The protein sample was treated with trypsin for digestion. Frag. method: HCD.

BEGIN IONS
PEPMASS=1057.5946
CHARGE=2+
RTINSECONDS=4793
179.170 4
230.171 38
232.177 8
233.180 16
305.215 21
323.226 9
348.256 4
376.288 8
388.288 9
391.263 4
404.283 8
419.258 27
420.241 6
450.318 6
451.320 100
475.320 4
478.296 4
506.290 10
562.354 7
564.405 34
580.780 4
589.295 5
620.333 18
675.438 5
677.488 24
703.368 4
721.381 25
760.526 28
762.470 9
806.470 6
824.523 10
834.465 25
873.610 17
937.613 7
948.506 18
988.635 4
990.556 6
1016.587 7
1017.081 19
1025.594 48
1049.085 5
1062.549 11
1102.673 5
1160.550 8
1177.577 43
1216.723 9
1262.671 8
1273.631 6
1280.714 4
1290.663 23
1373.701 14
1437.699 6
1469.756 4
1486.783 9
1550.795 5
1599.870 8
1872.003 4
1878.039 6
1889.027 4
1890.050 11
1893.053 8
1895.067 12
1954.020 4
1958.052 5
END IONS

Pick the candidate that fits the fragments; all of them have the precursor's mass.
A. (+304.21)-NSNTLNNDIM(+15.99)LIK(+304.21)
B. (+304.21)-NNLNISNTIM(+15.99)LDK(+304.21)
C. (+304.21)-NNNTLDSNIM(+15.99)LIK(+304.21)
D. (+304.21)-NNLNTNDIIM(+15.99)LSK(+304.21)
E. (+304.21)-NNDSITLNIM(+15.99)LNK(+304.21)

(+304.21)-NSNTLNNDIM(+15.99)LIK(+304.21), option A. Ion types: b and y; matched: 17 for A, 2 for B, 10 for C, 2 for D and 2 for E.

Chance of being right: 0.99
Fragment assignments: y1 at 451.320; y2 at 564.405; y3 at 677.488; y4 at 824.523; y5 at 937.613; y8 at 1280.714; b1 at 419.258; b2 at 506.290; b3 at 620.333; b4 at 721.381; b5 at 834.465; b6 at 948.506; b7 at 1062.549; b8 at 1177.577; b9 at 1290.663; b10 at 1437.699; b11 at 1550.795; y4-64 at 760.526; y5-64 at 873.610; y6-64 at 988.635; y7-64 at 1102.673; y8-64 at 1216.723; b4-18 at 703.368; b8-17 at 1160.550; b9-17 at 1273.631; b10-64 at 1373.701; b11-64 at 1486.783; b12-64 at 1599.870; a1 at 391.263; a2 at 478.296; a5 at 806.470; a9 at 1262.671; parent-64(2+) at 1025.594; parent-17(2+) at 1049.085; cleaved tag at 305.215